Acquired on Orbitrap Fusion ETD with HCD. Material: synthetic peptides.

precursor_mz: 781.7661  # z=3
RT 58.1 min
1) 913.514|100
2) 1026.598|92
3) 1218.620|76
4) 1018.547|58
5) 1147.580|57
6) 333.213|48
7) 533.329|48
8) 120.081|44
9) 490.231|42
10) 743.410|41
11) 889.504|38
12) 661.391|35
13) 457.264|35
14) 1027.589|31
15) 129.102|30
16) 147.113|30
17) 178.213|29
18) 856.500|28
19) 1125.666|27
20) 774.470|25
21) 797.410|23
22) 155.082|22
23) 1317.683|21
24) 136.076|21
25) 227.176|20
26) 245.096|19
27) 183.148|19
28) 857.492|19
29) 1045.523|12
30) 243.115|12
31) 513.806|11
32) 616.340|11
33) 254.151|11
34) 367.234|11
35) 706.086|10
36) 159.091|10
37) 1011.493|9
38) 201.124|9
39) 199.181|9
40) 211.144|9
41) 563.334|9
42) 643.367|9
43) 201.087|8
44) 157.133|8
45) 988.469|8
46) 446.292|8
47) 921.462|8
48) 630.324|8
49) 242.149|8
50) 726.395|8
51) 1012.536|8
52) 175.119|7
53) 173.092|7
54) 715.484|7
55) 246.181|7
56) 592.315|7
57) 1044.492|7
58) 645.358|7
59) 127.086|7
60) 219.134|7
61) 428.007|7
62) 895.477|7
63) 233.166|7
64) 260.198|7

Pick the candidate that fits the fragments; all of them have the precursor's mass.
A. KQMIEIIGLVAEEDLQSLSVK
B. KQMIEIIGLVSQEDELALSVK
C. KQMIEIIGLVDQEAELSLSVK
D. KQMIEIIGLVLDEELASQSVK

A
Matched b and y ion counts: 22 for A, 16 for B, 17 for C and 15 for D.

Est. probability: 99%
Peak identities:
913.51	b8+
1026.60	b9+
1218.62	y11+
1018.55	y9+
1147.58	y10+
333.21	y3+
533.33	y5+
120.08	b2-H2O++
743.41	b6+
889.50	y8+
661.39	y6+
457.26	b8++
1027.59	b9+ iso1
129.10	y1-H2O+
147.11	y1+
856.50	b7+
1125.67	b10+
774.47	y7+
1317.68	y12+
227.18	int II
857.49	y16++
513.81	b9++
201.12	int SL
199.18	int II-CO
563.33	b10++
643.37	y6-H2O+
201.09	int AE
446.29	y4+
630.32	b5+
242.15	int LQ
726.40	b6-NH3+
173.09	int AE-CO
246.18	y2+